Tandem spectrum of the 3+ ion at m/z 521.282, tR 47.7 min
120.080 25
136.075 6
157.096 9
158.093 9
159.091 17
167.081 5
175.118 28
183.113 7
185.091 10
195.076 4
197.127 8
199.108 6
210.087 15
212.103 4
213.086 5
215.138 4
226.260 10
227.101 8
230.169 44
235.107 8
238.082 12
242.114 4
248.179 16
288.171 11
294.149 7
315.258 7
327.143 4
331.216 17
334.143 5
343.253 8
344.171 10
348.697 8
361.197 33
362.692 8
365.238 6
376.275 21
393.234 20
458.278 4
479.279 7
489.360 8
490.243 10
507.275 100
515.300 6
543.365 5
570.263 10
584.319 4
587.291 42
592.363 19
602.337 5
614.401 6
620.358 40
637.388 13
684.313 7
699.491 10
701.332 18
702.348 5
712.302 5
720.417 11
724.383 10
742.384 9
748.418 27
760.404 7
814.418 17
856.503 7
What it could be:
  (tmt)-YNLQLNPEWR, probability 99%
Modified residues: a TMT 6/10/11-plex tag on the N-terminus
Matched intensity: 60%
Protein: PIH1 domain-containing protein 1 (PIH1D1, Q9NWS0)
Residues: 154-163
Protein's organism: Homo sapiens
Neutral mass: 1560.824 Da
Fragment matches: {"136.075": "immonium Y", "158.093": "y1-NH3", "159.091": "immonium W", "175.118": "y1", "199.108": "int. PE-CO", "212.103": "int. NP", "227.101": "int. PE", "230.169": "intact tag", "294.149": "y4++", "344.171": "y2-NH3", "361.197": "y2", "365.238": "a1", "393.234": "b1", "479.279": "a2", "490.243": "y3", "507.275": "b2", "570.263": "y4-NH3", "587.291": "y4", "592.363": "a3", "620.358": "b3", "684.313": "y5-NH3", "701.332": "y5", "720.417": "a4", "748.418": "b4", "814.418": "y6"}

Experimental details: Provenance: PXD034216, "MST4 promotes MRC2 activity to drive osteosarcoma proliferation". Species sampled: Homo sapiens. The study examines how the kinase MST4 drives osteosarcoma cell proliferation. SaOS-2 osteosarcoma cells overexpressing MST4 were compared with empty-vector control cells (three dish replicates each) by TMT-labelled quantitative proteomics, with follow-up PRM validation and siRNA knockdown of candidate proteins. Experimental condition: strain: SaOS-2; material: osteosarcoma cells; tmt mix: MST4 overexpression and empty vector control, three replicates each. Proteolysis was carried out with trypsin. Instrument and fragmentation method: Orbitrap Fusion, HCD.